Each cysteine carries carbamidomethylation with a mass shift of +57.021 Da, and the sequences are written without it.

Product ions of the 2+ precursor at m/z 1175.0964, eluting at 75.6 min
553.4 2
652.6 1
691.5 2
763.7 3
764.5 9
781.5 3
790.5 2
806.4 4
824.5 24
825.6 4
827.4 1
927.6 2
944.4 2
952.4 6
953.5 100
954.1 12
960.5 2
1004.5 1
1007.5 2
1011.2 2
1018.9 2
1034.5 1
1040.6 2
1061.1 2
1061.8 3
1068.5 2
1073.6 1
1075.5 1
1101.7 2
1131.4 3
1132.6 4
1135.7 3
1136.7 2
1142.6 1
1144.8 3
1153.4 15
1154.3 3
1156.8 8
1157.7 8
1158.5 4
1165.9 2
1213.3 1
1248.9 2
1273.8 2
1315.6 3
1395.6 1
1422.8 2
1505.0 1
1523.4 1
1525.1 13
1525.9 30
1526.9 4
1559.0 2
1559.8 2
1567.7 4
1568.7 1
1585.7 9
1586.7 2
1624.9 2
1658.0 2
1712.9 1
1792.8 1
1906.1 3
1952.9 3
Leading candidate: VQTDPPSVPICDLYPNGVFPK[+6.0201] (prob. 99%)
Chemical formula: C101[13C]6H163N25O32S; Theoretical neutral mass: 2348.1818 Da; Mass error: -1.5 ppm; Explained intensity: 59%; Bonds covered: 7 of 20; Protein: Methionine aminopeptidase 2 (Metap2, O08663); Location: 111-131; Organism: Mus musculus; Measured neutral mass: 2348.178 Da; Order taken from the database: V1-Q2, T3-D4, P5-V8, P9-I10, C11-L13, P15-V18, F19-K21
Annotated peaks: 763.7 (y13 2+), 764.5 (y7), 806.4 (b8-H2O), 824.5 (b8), 825.6 (b8 13C), 927.6 (y8), 953.5 (y17 2+), 1061.8 (y19 2+), 1315.6 (y11), 1525.9 (y13), 1526.9 (y13 13C), 1567.7 (b14-H2O), 1585.7 (b14), 1586.7 (b14 13C), 1906.1 (y17), 1952.9 (b18)

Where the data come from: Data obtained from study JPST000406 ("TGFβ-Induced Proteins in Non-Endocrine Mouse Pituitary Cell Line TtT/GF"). organism=Mus musculus. Experimental condition: strain: TtT/GF; material: cultured cells; silac mix: vehicle (light) and SB431542 TGFβ receptor I inhibitor (heavy); fraction: fraction 2. Cleaved with trypsin. The data come from LTQ Orbitrap. Fragment masses are of low resolution, good to about 0.5 m/z.